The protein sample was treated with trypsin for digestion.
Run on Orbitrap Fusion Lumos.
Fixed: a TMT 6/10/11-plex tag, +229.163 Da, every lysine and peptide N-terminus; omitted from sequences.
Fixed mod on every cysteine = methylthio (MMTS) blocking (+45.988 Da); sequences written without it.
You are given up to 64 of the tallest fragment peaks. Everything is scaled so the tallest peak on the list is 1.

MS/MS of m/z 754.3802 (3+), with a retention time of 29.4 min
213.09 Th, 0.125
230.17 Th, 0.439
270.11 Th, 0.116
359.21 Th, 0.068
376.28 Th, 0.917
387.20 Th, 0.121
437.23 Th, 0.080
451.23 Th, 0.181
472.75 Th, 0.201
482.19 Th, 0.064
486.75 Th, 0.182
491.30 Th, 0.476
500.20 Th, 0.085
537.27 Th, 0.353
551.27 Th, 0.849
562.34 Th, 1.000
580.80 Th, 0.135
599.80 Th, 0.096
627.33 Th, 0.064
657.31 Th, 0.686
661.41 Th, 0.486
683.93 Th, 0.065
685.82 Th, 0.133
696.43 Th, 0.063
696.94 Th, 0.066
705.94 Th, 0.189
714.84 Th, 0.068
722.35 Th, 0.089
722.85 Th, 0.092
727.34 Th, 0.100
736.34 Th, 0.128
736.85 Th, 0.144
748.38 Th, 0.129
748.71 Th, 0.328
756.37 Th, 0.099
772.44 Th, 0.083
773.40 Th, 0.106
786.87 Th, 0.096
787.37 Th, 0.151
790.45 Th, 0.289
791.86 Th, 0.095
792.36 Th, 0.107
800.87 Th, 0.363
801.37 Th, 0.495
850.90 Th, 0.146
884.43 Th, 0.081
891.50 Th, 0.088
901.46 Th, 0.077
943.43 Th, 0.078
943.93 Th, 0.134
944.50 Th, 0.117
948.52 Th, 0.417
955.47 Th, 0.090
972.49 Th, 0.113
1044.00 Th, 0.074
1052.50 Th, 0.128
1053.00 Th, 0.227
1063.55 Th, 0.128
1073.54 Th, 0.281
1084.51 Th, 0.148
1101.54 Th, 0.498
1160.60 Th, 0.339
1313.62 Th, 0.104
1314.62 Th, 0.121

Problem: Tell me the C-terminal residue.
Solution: Lysine, K.

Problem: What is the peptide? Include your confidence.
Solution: Q(deam)REEQAEPDGTEVADK
Chance of being right: 99%

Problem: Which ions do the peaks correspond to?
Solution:
- y1, 376.28
- y2, 491.30
- y3, 562.34
- y4, 661.41
- y5, 790.45
- y6, 891.50
- y7, 948.52
- y8, 1063.55
- y9, 1160.60
- y9 2+, 580.80
- b1, 359.21
- b4, 773.40
- b4 2+, 387.20
- b5, 901.46
- b5 2+, 451.23
- b6, 972.49
- b6 2+, 486.75
- b7, 1101.54
- b7 2+, 551.27
- b8 2+, 599.80
- b9, 1313.62
- b9 2+, 657.31
- b10 2+, 685.82
- b11 2+, 736.34
- b12 2+, 800.87
- b15 2+, 943.43
- y5-H2O, 772.44
- b3-NH3, 627.33
- b4-NH3, 756.37
- b5-NH3, 884.43
- b6-NH3, 955.47
- b7-NH3, 1084.51
- b11-H2O 2+, 727.34
- b12-H2O 2+, 791.86
- a6, 944.50
- a7, 1073.54
- prec-H2O 3+, 748.38
- prec-NH3 3+, 748.71
- internal PD, 213.09
- internal PDG, 270.11
- internal PDGTE, 500.20
- cleaved tag, 230.17
- b11 2+ 13C, 736.85
- b12-H2O 2+ 13C, 792.36
- b12 2+ 13C, 801.37
- b15 2+ 13C, 943.93
- b9 13C, 1314.62